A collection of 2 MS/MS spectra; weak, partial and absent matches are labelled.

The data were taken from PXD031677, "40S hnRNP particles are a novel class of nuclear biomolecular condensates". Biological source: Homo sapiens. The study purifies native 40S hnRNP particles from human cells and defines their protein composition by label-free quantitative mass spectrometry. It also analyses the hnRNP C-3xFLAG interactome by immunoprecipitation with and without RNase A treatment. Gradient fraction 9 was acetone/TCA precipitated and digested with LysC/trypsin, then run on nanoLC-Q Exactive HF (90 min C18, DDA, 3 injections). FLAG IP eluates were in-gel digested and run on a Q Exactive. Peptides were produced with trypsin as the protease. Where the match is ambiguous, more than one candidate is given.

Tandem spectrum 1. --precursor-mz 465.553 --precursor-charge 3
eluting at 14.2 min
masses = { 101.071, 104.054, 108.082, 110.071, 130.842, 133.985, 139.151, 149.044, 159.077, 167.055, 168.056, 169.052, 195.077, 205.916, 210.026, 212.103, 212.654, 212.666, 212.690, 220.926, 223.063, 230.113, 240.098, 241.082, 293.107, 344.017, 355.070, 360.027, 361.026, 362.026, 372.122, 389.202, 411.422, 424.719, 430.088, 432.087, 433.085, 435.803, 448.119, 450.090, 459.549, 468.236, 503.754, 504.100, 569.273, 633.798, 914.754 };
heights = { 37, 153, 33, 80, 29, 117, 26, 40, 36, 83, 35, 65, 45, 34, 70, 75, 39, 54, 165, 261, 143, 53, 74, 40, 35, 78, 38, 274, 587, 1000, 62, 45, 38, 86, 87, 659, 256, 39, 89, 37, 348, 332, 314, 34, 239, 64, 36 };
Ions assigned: 101.071 (a1+) | 104.054 (imm(M)) | 230.113 (a2+) | 240.098 (b2-H2O+) | 241.082 (b2-NH3+) | 372.122 (b3-NH3+) | 389.202 (y7++) | 424.719 (y8++) | 459.549 (p-H2O+++) | 468.236 (y9++) | 503.754 (y10++) | 569.273 (y11++) | 633.798 (y12++)
What it could be:
* QEMASASSSQRGR (prob. 99%)
Elemental formula: C52H91N21O22S

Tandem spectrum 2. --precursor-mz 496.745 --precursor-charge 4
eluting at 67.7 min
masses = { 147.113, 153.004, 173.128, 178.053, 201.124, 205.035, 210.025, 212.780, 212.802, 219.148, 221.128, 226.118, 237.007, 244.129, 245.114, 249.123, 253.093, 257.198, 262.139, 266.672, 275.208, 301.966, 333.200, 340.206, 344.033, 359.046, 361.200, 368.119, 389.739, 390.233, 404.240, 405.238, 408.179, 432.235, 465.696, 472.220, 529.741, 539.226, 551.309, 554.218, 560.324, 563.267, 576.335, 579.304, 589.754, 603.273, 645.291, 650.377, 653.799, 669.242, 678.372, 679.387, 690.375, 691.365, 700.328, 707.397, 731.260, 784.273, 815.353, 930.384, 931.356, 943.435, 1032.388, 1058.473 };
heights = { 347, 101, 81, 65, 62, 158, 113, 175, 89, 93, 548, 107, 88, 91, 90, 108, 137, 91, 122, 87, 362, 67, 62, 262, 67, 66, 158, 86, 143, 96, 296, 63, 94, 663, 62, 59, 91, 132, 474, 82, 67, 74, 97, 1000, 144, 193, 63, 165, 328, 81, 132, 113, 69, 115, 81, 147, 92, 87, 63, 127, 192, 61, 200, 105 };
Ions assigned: -
What it could be: unassigned